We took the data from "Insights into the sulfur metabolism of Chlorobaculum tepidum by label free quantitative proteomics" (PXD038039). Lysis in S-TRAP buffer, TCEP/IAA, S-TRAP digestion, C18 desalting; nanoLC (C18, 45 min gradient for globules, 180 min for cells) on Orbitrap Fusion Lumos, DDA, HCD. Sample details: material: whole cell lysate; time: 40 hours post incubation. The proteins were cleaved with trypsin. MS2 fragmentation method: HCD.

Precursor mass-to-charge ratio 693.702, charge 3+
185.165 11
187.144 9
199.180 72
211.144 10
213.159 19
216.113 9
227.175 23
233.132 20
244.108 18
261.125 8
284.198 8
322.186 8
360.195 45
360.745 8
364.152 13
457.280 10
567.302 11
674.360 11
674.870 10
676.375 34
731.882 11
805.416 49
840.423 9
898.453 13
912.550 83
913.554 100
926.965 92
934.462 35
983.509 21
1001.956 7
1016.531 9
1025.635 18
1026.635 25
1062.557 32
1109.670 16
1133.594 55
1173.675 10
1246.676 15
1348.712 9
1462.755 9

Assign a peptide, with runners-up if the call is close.
LLGWFDTIAKEEPEKFR
Match probability: 99%

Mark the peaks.
  199.180 a2
  216.113 GW-CO internal
  227.175 b2
  244.108 GW internal
  284.198 b3
  322.186 y2
  364.152 FDT internal
  567.302 y9^2
  674.360 y11^2
  676.375 y5
  731.882 y12^2
  805.416 y6
  898.453 y14^2
  926.965 y15^2
  934.462 y7
  983.509 y16^2
  1062.557 y8
  1133.594 y9
  1246.676 y10
  1462.755 y12

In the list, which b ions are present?
b2 and b3.

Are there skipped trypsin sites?
The enzyme failed to cut after K10 and K15, giving a count of 2.

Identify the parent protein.
Chaperone protein HtpG (htpG, Q8KE61), residues 355 to 371.